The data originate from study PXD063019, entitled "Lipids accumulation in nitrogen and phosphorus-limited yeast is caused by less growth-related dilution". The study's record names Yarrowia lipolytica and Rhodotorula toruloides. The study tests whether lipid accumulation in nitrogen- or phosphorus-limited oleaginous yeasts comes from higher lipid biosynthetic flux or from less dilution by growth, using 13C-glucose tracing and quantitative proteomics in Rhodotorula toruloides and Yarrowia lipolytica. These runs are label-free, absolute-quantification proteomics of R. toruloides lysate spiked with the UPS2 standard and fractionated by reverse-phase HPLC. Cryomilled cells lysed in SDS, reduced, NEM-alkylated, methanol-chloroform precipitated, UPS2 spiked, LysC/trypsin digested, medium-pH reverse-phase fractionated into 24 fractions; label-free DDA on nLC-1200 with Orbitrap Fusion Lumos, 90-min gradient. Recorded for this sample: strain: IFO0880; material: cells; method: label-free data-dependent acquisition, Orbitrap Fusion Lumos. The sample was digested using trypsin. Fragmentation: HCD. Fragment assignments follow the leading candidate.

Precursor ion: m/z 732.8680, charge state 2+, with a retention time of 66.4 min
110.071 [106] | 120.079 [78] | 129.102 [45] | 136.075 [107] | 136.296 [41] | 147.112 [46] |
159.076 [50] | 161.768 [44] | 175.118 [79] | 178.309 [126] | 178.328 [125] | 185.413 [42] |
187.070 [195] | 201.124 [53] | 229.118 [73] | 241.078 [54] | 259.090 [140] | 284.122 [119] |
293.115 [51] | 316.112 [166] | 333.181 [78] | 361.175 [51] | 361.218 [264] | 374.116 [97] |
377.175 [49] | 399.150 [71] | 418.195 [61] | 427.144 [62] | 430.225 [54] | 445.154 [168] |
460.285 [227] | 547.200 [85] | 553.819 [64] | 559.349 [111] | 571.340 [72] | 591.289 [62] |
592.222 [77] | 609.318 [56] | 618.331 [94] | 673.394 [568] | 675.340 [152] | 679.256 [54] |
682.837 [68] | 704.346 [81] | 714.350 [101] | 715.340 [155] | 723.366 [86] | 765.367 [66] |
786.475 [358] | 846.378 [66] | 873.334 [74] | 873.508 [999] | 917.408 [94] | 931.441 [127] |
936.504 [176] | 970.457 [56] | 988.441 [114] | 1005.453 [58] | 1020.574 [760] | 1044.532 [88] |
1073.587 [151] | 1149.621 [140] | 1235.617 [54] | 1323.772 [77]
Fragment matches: 873.508 is y8, 1020.574 is y9, 673.394 is y6, 786.475 is y7, 361.218 is y3, 460.285 is y4, 187.070 is b2, 445.154 is b4, 316.112 is b3, 259.090 is internal-EE, 1149.621 is y10, 559.349 is y5, 374.116 is internal-DEE, 175.118 is y1, 120.079 is imm. F, 592.222 is b5, 427.144 is b4-18, 1005.453 is b9, 679.256 is b6, 241.078 is internal-EE-18, 201.124 is internal-SI, 159.076 is a2
Matches:
  ADEEFSINVVSVR (secure, 99%)
Elemental formula: C63H101N17O23
Mass error: -2.8 ppm
Bond coverage: 10 of 12
Precursor neutral mass: 1463.721 Da